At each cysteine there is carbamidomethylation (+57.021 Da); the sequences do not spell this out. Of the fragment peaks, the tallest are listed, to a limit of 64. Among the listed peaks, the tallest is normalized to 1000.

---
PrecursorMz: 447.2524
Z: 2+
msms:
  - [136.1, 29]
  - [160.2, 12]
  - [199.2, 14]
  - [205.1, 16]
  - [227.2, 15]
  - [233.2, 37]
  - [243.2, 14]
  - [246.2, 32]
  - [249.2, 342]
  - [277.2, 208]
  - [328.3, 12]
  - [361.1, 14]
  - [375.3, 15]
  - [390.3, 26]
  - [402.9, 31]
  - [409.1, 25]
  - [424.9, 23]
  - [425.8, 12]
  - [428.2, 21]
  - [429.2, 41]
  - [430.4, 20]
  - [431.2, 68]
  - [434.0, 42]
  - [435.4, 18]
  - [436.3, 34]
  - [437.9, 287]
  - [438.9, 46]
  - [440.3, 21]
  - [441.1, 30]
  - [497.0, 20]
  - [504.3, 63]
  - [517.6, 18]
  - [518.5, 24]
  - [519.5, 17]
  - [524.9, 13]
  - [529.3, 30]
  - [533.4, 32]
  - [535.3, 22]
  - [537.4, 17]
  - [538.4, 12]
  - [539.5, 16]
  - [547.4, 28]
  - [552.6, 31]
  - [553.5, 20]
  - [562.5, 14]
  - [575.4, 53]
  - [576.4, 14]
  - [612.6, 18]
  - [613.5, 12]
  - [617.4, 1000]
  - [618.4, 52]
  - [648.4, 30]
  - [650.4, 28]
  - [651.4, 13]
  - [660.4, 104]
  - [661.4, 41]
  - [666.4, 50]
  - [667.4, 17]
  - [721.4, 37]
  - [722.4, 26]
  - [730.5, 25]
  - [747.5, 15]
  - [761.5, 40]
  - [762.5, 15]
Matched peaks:
  246.2 y2 +VK
  504.3 y4 +EE
  617.4 y5 +I
  730.5 y6 +I
  277.2 b2 +YI
  390.3 b3 +I
  648.4 b5 +EE
  249.2 a2
  437.9 prec-18^2
  618.4 y5+i
Likeliest peptide: YIIEEVK (95%)
Mods: none; Monoisotopic mass: 892.4906 Da; Error: -0.4 ppm; Explained intensity: 59%; Bond coverage: 4 of 6; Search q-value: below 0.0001

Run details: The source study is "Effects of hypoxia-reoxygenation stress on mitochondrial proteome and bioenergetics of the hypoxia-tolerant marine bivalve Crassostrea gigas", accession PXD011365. The sample material stems from Magallana gigas. Sample conditions: material: gill mitochondria; extract: phosphoprotein-enriched mitochondrial proteins. The protease here was trypsin. Fragment m/z values are accurate only to about 0.5.